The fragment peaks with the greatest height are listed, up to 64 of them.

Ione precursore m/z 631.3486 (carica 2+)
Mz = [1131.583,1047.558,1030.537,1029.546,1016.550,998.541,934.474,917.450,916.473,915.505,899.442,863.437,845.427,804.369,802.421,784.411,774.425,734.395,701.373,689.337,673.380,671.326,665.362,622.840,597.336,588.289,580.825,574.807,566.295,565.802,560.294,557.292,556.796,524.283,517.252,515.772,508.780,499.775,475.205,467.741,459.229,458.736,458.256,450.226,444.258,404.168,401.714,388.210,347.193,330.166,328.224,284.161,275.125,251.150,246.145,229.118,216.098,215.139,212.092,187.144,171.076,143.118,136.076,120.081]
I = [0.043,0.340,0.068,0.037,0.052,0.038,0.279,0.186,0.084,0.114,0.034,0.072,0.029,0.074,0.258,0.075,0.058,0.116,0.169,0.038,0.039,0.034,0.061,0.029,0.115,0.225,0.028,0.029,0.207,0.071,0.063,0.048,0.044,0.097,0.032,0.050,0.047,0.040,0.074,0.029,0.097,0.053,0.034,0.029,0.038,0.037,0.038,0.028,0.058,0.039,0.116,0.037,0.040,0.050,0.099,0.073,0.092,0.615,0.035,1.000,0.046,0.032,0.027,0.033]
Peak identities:
246.145	y2 +NL
347.193	y3 +T
597.336	y5 +HI
734.395	y6 +H
863.437	y7 +E
934.474	y8 +A
467.741	y8++
1047.558	y9 +L
524.283	y9++
580.825	y10++ +L
215.139	b2 +TL
328.224	b3 +L
665.362	b6 +AEH
802.421	b7 +H
401.714	b7++
915.505	b8 +I
458.256	b8++
1016.550	b9 +T
508.780	b9++
565.802	b10++ +N
229.118	y2-NH3
330.166	y3-NH3
845.427	y7-H2O
917.450	y8-NH3
458.736	y8-H2O++
459.229	y8-NH3++
1029.546	y9-H2O
1030.537	y9-NH3
515.772	y9-NH3++
784.411	b7-H2O
998.541	b9-H2O
499.775	b9-H2O++
556.796	b10-H2O++
557.292	b10-NH3++
187.144	a2
774.425	a7
622.840	p-NH3++
216.098	int TN
251.150	int HI
275.125	int HH
388.210	int HHI
404.168	int EHH
475.205	int AEHH
517.252	int EHHI
Likeliest peptide: TLLAEHHITNL
Estimated probability: 99%
PTMs: none
Formula: C56H92N16O17
Monoisotopic mass: 1260.6826 Da
Matched intensity: 79%
Protein's organism: Homo sapiens
Measured neutral mass: 1260.683 Da
Peptide ends: one end was not made by the enzyme
Order not fixed by the main ion series: none

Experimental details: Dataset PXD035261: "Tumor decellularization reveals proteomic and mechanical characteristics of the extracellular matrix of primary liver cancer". Sample organism: Homo sapiens. The digesting enzyme was trypsin. Fragment spectra were generated by HCD and measured on Orbitrap Fusion Lumos.